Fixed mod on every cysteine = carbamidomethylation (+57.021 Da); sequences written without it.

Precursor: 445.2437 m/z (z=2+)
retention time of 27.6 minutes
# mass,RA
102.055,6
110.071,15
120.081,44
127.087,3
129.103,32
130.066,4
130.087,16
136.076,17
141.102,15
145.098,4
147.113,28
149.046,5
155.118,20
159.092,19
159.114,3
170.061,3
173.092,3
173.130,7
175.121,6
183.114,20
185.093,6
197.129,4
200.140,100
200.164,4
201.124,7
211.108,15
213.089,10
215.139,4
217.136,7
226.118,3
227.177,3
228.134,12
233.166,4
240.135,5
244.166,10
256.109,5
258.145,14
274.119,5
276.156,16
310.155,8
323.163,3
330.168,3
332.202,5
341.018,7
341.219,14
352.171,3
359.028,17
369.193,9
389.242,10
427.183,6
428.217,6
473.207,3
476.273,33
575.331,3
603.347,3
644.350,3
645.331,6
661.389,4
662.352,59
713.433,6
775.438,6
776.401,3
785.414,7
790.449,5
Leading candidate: NIWSLEK
Probability correct: 0.99
Other contenders: none in contention
Mass error: +2.6 ppm | Intensity explained: 57% | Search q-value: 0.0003 | Observed mass: 888.473 Da | Order not fixed by the main ion series: none
Peaks accounted for: y_1 = 147.113; y_2 = 276.156; y_3 = 389.242; y_4 = 476.273; y_5 = 662.352; y_6 = 775.438; b_2 = 228.134; y_1-18 = 129.103; y_1-17 = 130.087; y_2-18 = 258.145; y_5-17 = 645.331; y_5-17^2+ = 323.163; b_2-17 = 211.108; a_2 = 200.140; internal-SL-28 = 173.130; internal-SL-18 = 183.114; internal-SL = 201.124; internal-WS-18 = 256.109; internal-WS = 274.119; internal-SLE = 330.168; E immonium = 102.055; W immonium = 159.092

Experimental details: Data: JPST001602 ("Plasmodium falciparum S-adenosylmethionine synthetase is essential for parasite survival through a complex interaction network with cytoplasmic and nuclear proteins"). Conditions of this sample: organism: Plasmodium falciparum; strain: NF54; extract: streptavidin pull-down of biotinylated proteins; method: nanoLC-MS/MS Orbitrap Exploris 480 DDA positive mode. Protease for the digest: trypsin. Precursors were fragmented using HCD.